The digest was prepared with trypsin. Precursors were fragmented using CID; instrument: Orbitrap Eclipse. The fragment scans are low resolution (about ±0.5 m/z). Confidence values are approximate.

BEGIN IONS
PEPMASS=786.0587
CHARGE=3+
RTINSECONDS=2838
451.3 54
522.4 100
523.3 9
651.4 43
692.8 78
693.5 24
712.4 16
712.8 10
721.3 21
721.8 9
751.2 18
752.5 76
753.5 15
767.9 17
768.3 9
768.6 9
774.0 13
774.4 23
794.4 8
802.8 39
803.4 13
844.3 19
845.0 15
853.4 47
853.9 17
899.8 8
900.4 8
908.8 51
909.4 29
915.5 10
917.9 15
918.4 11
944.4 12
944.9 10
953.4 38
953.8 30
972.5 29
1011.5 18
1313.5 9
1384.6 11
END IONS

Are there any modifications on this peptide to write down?
Yes. To report: a TMTpro tag on the N-terminus, carbamidomethylation on C2 and a TMTpro tag on K17.

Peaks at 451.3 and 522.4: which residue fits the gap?
The gap amounts to 71.1; the matching residue is alanine (A) at residue mass 71.0.

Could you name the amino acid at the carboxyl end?
Lysine [K].

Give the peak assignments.
451.3 y1 | 522.4 y2 | 523.3 y2+i | 651.4 y3 | 692.8 b11^2 | 712.4 b12-18^2 | 721.3 b12^2 | 752.5 y4 | 753.5 y4+i | 802.8 b13^2 or y13^2 | 844.3 b14-18^2 or y14-18^2 | 853.4 b5 or b14^2 | 908.8 b15-18^2 | 915.5 y5 | 917.9 b15^2 | 944.4 b16-18^2 | 953.4 b16^2 | 972.5 y6 | 1011.5 b7 | 1313.5 b10 | 1384.6 b11

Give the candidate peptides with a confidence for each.
(tmtpro)-AC(cam)DTTGTSTNAGYTEAK(tmtpro) - 99%